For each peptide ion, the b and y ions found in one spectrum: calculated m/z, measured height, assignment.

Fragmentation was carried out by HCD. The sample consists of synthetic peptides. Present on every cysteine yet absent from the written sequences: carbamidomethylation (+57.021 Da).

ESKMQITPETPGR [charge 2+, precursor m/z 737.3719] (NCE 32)
(175.119 5%) (y1) / (329.193 23%) (y3) / (345.177 9%) (b3) / (430.241 22%) (y4) / (476.217 20%) (b4) / (559.283 4%) (y5) / (604.276 11%) (b5) / (629.335 19%) (y11 2+) / (656.336 98%) (y6) / (672.851 7%) (y12 2+) /
(717.360 9%) (b6) / (757.384 100%) (y7) / (818.408 8%) (b7) / (870.468 67%) (y8) / (998.527 63%) (y9) / (1044.503 1%) (b9) / (1129.567 53%) (y10)

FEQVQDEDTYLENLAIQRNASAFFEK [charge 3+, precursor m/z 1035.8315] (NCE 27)
(147.113 10%) (y1) / (277.118 38%) (b2) / (405.177 98%) (b3) / (504.245 35%) (b4) / (599.304 8%) (y10 2+) / (632.304 8%) (b5) / (641.329 5%) (y5) / (804.928 8%) (y14 2+) / (869.450 20%) (y15 2+) / (925.992 8%) (y16 2+) /
(1007.523 22%) (y17 2+) / (1058.047 35%) (y18 2+) / (1115.561 35%) (y19 2+) / (1180.082 50%) (y20 2+) / (1237.595 80%) (y21 2+) / (1301.625 100%) (y22 2+) / (1351.159 65%) (y23 2+) / (1415.188 15%) (y24 2+) / (1415.670 18%) (b24 2+)

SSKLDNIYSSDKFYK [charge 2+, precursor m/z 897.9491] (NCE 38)
(147.113 80%) (y1) / (175.071 21%) (b2) / (303.166 25%) (b3) / (310.176 100%) (y2) / (416.250 76%) (b4) / (457.245 65%) (y3) / (531.277 65%) (b5) / (585.340 43%) (y4) / (645.320 28%) (b6) / (758.404 15%) (b7) /
(787.398 21%) (y6) / (874.430 36%) (y7) / (1037.494 70%) (y8) / (1264.621 13%) (y10) / (1379.648 25%) (y11)

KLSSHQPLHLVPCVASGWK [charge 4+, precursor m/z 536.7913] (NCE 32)
(147.113 14%) (y1) / (242.186 2%) (b2) / (277.158 3%) (b5 2+) / (333.192 6%) (y2) / (341.188 5%) (b6 2+) / (343.526 6%) (b9 3+) / (381.221 12%) (b10 3+) / (390.214 11%) (y3) / (414.244 5%) (b11 3+) / (446.256 8%) (b8 2+) /
(452.721 74%) (y8 2+) / (477.246 30%) (y4) / (499.938 2%) (b13 3+) / (502.255 2%) (y9 2+) / (514.785 100%) (b9 2+) / (531.285 2%) (y14 3+) / (548.283 48%) (y5) / (553.309 8%) (b5) / (571.327 70%) (b10 2+) / (620.862 48%) (b11 2+) /
(627.327 3%) (y11 2+) / (647.351 30%) (y6) / (669.388 4%) (b12 2+) / (681.368 7%) (b6) / (732.395 4%) (y13 2+) / (749.403 16%) (b13 2+) / (807.382 18%) (y7) / (891.505 10%) (b8) / (904.435 58%) (y8) / (999.523 3%) (b18 2+) /
(1003.503 3%) (y9) / (1116.587 2%) (y10) / (1141.648 2%) (b10) / (1240.716 6%) (b11)

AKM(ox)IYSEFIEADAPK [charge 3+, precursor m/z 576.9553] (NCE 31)
(147.113 10%) (y1) / (200.139 5%) (b2) / (244.166 55%) (y2) / (315.203 19%) (y3) / (347.175 3%) (b3) / (355.681 1%) (b6 2+) / (372.200 6%) (y7 2+) / (420.202 3%) (b7 2+) / (430.230 12%) (y4) / (445.735 1%) (y8 2+) /
(460.259 6%) (b4) / (493.736 2%) (b8 2+) / (501.267 38%) (y5) / (623.322 9%) (b5) / (630.309 100%) (y6) / (710.354 5%) (b6) / (743.393 42%) (y7) / (839.397 22%) (b7) / (890.462 14%) (y8) / (986.465 21%) (b8) /
(1019.504 2%) (y9) / (1099.549 2%) (b9) / (1106.536 2%) (y10)

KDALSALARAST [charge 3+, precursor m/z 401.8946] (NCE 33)
(120.066 11%) (y1) / (207.098 1%) (y2) / (244.129 12%) (b2) / (258.145 1%) (b5 2+) / (309.682 3%) (y6 2+) / (315.166 14%) (b3) / (428.250 10%) (b4) / (434.236 14%) (y4) / (463.775 2%) (b9 2+) / (499.293 6%) (b10 2+) /
(505.273 100%) (y5) / (515.282 9%) (b5) / (586.320 22%) (b6) / (618.357 39%) (y6) / (689.394 9%) (y7) / (699.404 2%) (b7) / (776.426 2%) (y8)

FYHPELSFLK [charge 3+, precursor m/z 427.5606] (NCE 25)
(147.113 18%) (y1) / (247.652 3%) (y4 2+) / (260.197 10%) (y2) / (273.129 11%) (b4 2+) / (304.194 1%) (y5 2+) / (337.650 12%) (b5 2+) / (394.192 3%) (b6 2+) / (407.265 12%) (y3) / (417.242 63%) (y7 2+) / (437.708 1%) (b7 2+) /
(448.198 33%) (b3) / (485.771 26%) (y8 2+) / (494.297 34%) (y4) / (567.303 91%) (y9 2+) / (607.381 23%) (y5) / (674.293 19%) (b5) / (736.424 11%) (y6) / (787.377 9%) (b6) / (833.477 100%) (y7) / (874.409 12%) (b7) /
(1021.478 8%) (b8)

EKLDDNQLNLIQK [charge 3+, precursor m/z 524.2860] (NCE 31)
(147.113 24%) (y1) / (258.145 27%) (b2) / (275.171 29%) (y2) / (358.167 3%) (b6 2+) / (371.229 3%) (b3) / (388.255 29%) (y3) / (422.196 3%) (b7 2+) / (486.256 3%) (b4) / (501.340 24%) (y4) / (592.301 6%) (b10 2+) /
(601.283 8%) (b5) / (615.382 100%) (y5) / (715.326 11%) (b6) / (728.466 51%) (y6) / (843.384 24%) (b7) / (956.468 2%) (b8) / (1070.511 2%) (b9)